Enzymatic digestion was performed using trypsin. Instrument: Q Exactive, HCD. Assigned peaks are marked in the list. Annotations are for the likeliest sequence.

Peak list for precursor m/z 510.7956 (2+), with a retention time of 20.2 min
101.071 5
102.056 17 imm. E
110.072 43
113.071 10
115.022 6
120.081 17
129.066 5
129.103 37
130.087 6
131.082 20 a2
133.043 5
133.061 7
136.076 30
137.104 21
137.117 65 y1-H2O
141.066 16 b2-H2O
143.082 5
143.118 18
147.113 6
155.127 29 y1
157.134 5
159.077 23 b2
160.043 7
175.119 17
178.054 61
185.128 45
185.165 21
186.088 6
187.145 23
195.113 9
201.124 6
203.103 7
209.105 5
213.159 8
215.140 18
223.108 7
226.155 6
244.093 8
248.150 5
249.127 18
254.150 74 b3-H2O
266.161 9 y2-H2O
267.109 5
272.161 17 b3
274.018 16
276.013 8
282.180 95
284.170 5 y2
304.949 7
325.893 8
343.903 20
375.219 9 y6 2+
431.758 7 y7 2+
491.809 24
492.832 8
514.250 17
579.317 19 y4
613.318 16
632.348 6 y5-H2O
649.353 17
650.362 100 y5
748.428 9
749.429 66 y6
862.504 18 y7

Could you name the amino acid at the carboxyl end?
Lysine (K)

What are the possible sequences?
  GTLVAER[Label:13C(6)15N(4)]EK[Label:13C(6)15N(2)] | 99%